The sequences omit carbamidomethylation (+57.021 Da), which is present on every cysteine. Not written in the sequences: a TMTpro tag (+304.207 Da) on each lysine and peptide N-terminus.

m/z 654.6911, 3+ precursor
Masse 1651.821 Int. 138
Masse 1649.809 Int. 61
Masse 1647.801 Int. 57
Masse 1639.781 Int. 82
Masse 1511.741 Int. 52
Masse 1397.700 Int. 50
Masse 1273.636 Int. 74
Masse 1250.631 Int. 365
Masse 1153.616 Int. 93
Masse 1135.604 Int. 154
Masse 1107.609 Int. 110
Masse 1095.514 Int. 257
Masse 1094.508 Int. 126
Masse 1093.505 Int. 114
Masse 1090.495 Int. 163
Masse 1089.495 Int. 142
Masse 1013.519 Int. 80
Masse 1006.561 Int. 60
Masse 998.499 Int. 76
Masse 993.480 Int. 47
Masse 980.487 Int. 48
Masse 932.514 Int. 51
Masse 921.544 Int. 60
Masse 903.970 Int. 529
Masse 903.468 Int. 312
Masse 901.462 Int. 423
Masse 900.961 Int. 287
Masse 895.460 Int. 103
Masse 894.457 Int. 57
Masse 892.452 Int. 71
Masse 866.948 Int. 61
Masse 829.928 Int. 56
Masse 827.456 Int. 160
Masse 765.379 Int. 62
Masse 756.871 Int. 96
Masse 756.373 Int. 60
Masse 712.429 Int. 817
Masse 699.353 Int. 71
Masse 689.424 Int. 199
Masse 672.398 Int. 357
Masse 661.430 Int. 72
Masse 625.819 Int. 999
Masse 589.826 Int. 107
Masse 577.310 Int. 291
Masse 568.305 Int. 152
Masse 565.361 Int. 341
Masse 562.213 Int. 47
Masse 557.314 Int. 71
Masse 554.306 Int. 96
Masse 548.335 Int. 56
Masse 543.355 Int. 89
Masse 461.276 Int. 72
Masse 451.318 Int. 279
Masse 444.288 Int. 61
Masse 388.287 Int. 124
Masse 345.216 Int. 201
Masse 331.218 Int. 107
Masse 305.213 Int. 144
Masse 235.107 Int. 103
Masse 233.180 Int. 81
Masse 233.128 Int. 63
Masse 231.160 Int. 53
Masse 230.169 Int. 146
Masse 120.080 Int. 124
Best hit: RVEPYGEN[Deamidated]FNK [99%]
Modified residues: deamidation on N8
Bond coverage: 8 of 10
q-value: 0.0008
Taxon: Homo sapiens
Stretches of unproven order: V2-E3, P4-Y5
Explained peaks: 451.318 = y1 | 565.361 = y2 | 712.429 = y3 | 827.456 = y4 | 1013.519 = y6 | 1273.636 = y8 | 231.160 = b1²⁺ | 689.424 = b3 | 345.216 = b3²⁺ | 1006.561 = b6 | 1135.604 = b7 | 568.305 = b7²⁺ | 1250.631 = b8 | 625.819 = b8²⁺ | 1397.700 = b9 | 699.353 = b9²⁺ | 1511.741 = b10 | 756.373 = b10²⁺ | 548.335 = y2-NH3 | 543.355 = b2-NH3 | 672.398 = b3-NH3 | 932.514 = b5-NH3 | 661.430 = a3 | 1107.609 = a7 | 562.213 = internal PYGEN[Deamidated] | 120.080 = immonium F | 305.213 = whole tag | 756.871 = b10²⁺ isotope

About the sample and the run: The sample was prepared from Homo sapiens. The proteins had been digested by trypsin. Spectra were acquired by HCD fragmentation; the instrument was Orbitrap Exploris 480.